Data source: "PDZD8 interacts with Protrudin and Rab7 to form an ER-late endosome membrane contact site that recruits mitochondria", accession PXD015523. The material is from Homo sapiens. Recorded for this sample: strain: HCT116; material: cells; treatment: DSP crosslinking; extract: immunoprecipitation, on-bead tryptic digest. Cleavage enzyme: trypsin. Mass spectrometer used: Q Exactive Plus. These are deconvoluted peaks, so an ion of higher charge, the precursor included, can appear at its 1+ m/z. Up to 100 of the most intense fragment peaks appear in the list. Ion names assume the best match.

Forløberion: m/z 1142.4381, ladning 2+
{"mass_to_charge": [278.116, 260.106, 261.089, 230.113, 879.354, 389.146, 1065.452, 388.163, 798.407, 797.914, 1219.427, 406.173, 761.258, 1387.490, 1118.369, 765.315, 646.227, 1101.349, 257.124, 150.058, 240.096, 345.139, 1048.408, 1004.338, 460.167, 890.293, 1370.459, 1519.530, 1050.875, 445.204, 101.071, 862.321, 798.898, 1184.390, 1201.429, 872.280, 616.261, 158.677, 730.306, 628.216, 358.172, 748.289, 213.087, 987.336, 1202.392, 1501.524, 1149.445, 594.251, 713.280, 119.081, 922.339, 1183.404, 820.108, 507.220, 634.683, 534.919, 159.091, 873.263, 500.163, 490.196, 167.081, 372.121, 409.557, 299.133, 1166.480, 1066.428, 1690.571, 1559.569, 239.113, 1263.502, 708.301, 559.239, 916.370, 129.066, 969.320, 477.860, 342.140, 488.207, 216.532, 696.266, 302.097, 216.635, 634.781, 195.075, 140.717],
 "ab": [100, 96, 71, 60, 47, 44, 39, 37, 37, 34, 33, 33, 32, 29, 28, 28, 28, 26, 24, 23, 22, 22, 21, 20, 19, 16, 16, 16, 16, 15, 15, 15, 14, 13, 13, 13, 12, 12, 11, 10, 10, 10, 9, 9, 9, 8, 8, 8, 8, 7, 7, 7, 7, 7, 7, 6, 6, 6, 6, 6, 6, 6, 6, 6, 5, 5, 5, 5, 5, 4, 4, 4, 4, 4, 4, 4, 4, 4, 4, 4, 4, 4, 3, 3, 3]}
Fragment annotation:
150.058  y1 +M
278.116  y2 +Q
406.173  y3 +Q
507.220  y4 +T
594.251  y5 +S
708.301  y6 +N
765.315  y7 +G
879.354  y8 +N
1065.452  y9 +W
1166.480  y10 +T
230.113  b2 +TQ
345.139  b3 +D
460.167  b4 +D
646.227  b6 +GE
761.258  b7 +D
890.293  b8 +E
1004.338  b9 +N
1118.369  b10 +N
1219.427  b11 +T
1519.530  b13 +WN
260.106  y2-H2O
261.089  y2-NH3
388.163  y3-H2O
389.146  y3-NH3
490.196  y4-NH3
748.289  y7-NH3
862.321  y8-NH3
1048.408  y9-NH3
1149.445  y10-NH3
1263.502  y11-NH3
213.087  b2-NH3
500.163  b5-NH3
628.216  b6-H2O
872.280  b8-H2O
873.263  b8-NH3
1101.349  b10-NH3
1201.429  b11-H2O
1202.392  b11-NH3
1387.490  b12-H2O
1501.524  b13-H2O
1559.569  b14-NH3
257.124  int(QQ)
302.097  int(DGE)
358.172  int(TQQ)
445.204  int(STQQ)
101.071  imm. Q
159.091  imm. W
Assignment: TQDDGEDENNTWNGNSTQQM (prob. 0.99)
Modified residues: none; Elemental formula: C88H130N28O42S; Calculated mass: 2282.8618 Da; Error: -0.1 ppm; Share of listed intensity explained: 77%; Bonds covered: 17 of 19; Neutral mass: 2282.862 Da